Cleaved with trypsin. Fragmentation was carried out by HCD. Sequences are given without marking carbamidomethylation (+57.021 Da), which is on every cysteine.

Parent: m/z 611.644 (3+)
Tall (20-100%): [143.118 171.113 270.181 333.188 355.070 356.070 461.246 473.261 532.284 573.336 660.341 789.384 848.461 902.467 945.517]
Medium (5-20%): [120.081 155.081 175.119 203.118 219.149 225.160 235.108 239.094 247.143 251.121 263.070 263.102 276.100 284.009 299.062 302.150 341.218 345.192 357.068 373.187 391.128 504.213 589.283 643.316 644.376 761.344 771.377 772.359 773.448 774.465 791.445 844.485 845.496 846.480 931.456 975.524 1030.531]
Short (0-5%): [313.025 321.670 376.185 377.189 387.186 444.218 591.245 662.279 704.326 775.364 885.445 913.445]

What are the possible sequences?
GLVASLDM(ox)QLEQAQGTR [0.99]

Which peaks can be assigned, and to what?
143.118 a(2), 171.113 b(2), 175.119 y(1), 263.070 DM(ox) internal, 270.181 b(3), 276.100 M(ox)Q internal, 321.670 y(6)-H2O 2+, 333.188 y(3), 341.218 b(4), 387.186 ASLD internal, 391.128 DM(ox)Q internal, 444.218 y(4)-NH3, 461.246 y(4), 504.213 LDM(ox)Q internal, 532.284 y(5), 589.283 y(10) 2+, 643.316 y(6)-NH3, 660.341 y(6), 771.377 y(7)-H2O, 772.359 y(7)-NH3, 789.384 y(7), 885.445 y(8)-NH3, 902.467 y(8), 913.445 b(9)-H2O, 931.456 b(9), 1030.531 y(9)

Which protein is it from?
E3 ubiquitin-protein ligase TRIM50 (TRIM50, Q86XT4), residues 203 to 219 (shared; other genes: 2).